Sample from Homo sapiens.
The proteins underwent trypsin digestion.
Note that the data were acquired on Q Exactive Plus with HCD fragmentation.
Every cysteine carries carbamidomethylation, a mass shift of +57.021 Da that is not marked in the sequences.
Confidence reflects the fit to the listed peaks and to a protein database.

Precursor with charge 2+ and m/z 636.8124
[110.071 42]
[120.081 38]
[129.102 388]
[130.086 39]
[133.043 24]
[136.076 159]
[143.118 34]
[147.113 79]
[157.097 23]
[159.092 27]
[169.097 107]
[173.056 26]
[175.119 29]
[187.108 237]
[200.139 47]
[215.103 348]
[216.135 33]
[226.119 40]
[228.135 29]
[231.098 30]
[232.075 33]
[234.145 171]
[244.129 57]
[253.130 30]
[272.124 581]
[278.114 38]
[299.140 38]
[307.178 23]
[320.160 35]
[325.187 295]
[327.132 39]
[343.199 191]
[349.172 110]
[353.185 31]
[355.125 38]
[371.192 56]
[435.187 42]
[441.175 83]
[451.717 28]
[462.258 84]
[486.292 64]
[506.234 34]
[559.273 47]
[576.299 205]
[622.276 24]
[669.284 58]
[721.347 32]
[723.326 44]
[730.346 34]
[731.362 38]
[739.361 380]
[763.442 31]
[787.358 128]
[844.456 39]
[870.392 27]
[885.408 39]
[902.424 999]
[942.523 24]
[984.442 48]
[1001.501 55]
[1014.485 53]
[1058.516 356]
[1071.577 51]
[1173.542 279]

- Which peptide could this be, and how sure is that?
  VDGVYYNLDSK [confident]

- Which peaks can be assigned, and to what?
  y1 = 147.113, y2 = 234.145, y3 = 349.172, y4 = 462.258, y5 = 576.299, y6 = 739.361, y7 = 902.424, y7^2 = 451.717, y8 = 1001.501, y9 = 1058.516, y10 = 1173.542, b2 = 215.103, b3 = 272.124, b4 = 371.192, y1-H2O = 129.102, y1-NH3 = 130.086, y2-H2O = 216.135, y5-NH3 = 559.273, y6-H2O = 721.347, b4-H2O = 353.185, a2 = 187.108, a3 = 244.129, a4 = 343.199, internal GV = 157.097, internal DG = 173.056, internal NL-CO = 200.139, internal NL = 228.135, internal YN = 278.114, internal YY-CO = 299.140, internal GVY = 320.160, internal YY = 327.132, internal DGVY = 435.187, internal YYN = 441.175, imm Y = 136.076

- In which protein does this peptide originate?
  Josephin-2 (JOSD2, Q8TAC2), residues 132 to 142.

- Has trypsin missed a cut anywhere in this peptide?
  No missed sites.